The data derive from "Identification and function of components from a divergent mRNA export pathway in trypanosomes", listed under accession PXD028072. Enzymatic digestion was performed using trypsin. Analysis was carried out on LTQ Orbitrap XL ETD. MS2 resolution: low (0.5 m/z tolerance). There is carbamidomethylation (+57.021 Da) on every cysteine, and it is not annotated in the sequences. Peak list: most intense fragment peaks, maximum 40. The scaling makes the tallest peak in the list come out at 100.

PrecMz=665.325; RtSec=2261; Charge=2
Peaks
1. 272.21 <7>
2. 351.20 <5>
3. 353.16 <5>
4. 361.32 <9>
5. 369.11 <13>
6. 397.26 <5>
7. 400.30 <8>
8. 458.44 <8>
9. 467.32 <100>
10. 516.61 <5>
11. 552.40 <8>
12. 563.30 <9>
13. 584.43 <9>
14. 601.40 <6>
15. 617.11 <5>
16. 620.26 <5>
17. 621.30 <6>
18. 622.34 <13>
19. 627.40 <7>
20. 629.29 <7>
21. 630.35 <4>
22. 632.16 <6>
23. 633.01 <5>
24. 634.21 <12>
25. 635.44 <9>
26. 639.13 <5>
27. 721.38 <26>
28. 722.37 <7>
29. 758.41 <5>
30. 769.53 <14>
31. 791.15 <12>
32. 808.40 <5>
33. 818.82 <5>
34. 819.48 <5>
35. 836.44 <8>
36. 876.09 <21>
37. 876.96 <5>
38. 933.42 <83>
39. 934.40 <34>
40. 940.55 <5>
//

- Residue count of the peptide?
  12 residues.

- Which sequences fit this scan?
  * [-17.0265]-QDAVPDSAYKPR | 0.99

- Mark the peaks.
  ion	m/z
y2	272.21
y3	400.30
y4	563.30
y5	634.21
y6	721.38
y6^2	361.32
y7	836.44
y8	933.42
y8^2	467.32
y10^2	552.40
b4	397.26
y8-H2O^2	458.44
a4	369.11
y6 iso1	722.37
y8 iso1	934.40

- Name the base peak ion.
  The m/z 467.32 peak is y8^2, meaning the last 8 residues (PDSAYKPR), charge 2+.